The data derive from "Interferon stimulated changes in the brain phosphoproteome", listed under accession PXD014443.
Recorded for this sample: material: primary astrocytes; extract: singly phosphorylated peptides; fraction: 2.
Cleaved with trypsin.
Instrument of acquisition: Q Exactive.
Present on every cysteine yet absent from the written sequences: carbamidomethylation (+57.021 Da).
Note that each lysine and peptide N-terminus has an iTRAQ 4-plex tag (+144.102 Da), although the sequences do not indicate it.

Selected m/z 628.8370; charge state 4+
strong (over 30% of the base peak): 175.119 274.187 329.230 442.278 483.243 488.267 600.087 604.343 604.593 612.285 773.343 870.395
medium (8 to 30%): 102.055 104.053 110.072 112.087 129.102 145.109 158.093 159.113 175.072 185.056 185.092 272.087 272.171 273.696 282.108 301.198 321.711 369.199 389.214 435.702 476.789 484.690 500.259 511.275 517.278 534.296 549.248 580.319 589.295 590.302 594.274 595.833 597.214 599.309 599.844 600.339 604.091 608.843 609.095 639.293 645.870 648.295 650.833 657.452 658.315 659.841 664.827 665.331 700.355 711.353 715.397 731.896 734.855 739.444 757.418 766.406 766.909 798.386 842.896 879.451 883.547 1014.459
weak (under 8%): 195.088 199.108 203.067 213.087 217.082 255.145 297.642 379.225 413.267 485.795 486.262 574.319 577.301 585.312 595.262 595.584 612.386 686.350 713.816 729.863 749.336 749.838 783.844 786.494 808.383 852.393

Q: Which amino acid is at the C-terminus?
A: R = arginine.

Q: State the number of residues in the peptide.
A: Number of residues: 18.

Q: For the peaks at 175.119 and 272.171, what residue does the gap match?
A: With a residue mass of 97.053, proline (P) matches the gap of 97.052.

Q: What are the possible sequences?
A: LRQQSSSSKGDS[+79.9663]PELKPR, confident

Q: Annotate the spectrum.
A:
102.055	imm. E
112.087	imm. R-NH3
145.109	cleaved tag
158.093	y1-NH3
175.119	y1
255.145	y2-NH3
272.171	y2
329.230	y4(2+)
379.225	b5(2+)
442.278	y6(2+)
476.789	y7-H3PO4(2+)
488.267	b11(3+)
500.259	int. RQQS
604.343	precursor-H3PO4(4+)
604.593	precursor-H3PO4(4+) iso1
612.386	int. PELK
645.870	b9(2+)
657.452	y4
700.355	y16(3+)
731.896	b11(2+)
766.406	b12-H3PO4(2+)
766.909	b12-H3PO4(2+) iso1
786.494	y5
879.451	b14-H3PO4(2+)
883.547	y6

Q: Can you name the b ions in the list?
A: b5, b9 and b11.

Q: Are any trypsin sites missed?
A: Missed cleavages: 2; C-terminal to R2 and K9.